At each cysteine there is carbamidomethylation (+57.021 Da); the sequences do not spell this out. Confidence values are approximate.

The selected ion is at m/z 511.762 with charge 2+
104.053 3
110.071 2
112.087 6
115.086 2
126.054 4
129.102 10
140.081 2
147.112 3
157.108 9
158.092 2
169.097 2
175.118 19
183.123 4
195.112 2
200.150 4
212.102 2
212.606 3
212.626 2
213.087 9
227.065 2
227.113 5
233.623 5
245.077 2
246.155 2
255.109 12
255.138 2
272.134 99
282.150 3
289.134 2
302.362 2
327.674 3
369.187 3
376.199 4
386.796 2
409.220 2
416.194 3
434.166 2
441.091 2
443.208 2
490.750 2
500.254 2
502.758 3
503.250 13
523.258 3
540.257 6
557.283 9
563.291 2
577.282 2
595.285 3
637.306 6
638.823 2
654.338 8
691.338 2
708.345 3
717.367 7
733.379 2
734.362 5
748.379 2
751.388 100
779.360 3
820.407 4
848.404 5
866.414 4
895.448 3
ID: RDPPPPGMR
Estimated confidence: near certain, 99%
Other possibilities: none in contention
Modified residues: none
Chemical formula: C43H71N15O12S
Matched intensity: 80%
Bond coverage: 7 of 8
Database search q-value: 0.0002
Ion assignments: 175.118 y1, 557.283 y5, 654.338 y6, 327.674 y6++, 751.388 y7, 376.199 y7++, 866.414 y8, 272.134 b2, 369.187 b3, 233.623 b4++, 563.291 b5, 282.150 b5++, 717.367 b7, 848.404 b8, 157.108 y1-H2O, 158.092 y1-NH3, 289.134 y2-NH3, 443.208 y4-NH3, 540.257 y5-NH3, 637.306 y6-NH3, 734.362 y7-NH3, 255.109 b2-NH3, 416.194 b8-NH3++, 820.407 a8, 502.758 p-H2O++, 503.250 p-NH3++, 195.112 internal-PP, 213.087 internal-DP, 577.282 internal-PPPPGM, 104.053 imm. M, 112.087 imm. R-NH3

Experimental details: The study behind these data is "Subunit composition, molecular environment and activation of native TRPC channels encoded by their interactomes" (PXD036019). Species in the dataset: Mus musculus and Rattus norvegicus. Sample details: material: brain plasma membrane-enriched fraction; genotype: TRPC1 knockout; treatment: affinity purification with anti-TRPC1 antibodies (1A+1B); extract: solubilised in ComplexioLyte CL-91. The peptides result from digestion with trypsin.